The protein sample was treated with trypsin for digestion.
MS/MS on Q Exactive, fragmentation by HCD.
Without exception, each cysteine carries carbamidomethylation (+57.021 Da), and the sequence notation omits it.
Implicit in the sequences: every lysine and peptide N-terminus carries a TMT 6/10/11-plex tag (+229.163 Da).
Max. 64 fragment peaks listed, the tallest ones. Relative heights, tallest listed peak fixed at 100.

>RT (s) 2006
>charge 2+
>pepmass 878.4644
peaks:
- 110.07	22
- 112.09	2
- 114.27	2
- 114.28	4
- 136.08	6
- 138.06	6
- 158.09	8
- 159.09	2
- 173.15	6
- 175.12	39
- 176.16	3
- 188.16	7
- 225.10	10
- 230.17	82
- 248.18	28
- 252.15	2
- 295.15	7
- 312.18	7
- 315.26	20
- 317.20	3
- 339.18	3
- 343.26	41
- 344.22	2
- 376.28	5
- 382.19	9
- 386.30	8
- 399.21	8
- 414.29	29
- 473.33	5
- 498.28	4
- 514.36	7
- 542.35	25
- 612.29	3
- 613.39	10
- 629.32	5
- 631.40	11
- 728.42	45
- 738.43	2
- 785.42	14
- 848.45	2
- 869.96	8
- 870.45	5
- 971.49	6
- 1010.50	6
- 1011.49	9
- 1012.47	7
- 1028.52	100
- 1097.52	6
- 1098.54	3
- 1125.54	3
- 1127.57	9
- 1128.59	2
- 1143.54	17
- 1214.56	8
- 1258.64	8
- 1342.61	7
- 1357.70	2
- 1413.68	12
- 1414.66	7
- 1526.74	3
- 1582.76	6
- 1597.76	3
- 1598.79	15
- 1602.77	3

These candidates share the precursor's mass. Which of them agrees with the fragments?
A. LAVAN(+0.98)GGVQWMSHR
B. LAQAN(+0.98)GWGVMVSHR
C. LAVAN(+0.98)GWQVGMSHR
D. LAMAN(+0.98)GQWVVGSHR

Candidate B.

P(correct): 0.99
Ion assignments:
  110.07 imm H
  112.09 imm R-NH3
  158.09 y1-NH3
  159.09 imm W
  175.12 y1
  225.10 internal-SH
  230.17 cleaved tag
  295.15 y2-NH3
  312.18 y2
  315.26 a1
  343.26 b1
  382.19 y3-NH3
  386.30 a2
  399.21 y3
  414.29 b2
  498.28 y4
  514.36 a3
  542.35 b3
  612.29 y5-NH3
  613.39 b4
  629.32 y5
  728.42 b5
  785.42 b6
  869.96 parent-NH3(2+)
  971.49 y8
  1010.50 y9-H2O
  1011.49 b8-NH3
  1028.52 y9
  1125.54 y10-H2O
  1143.54 y10
  1214.56 y11
  1258.64 b10
  1342.61 y12
  1357.70 b11
  1413.68 y13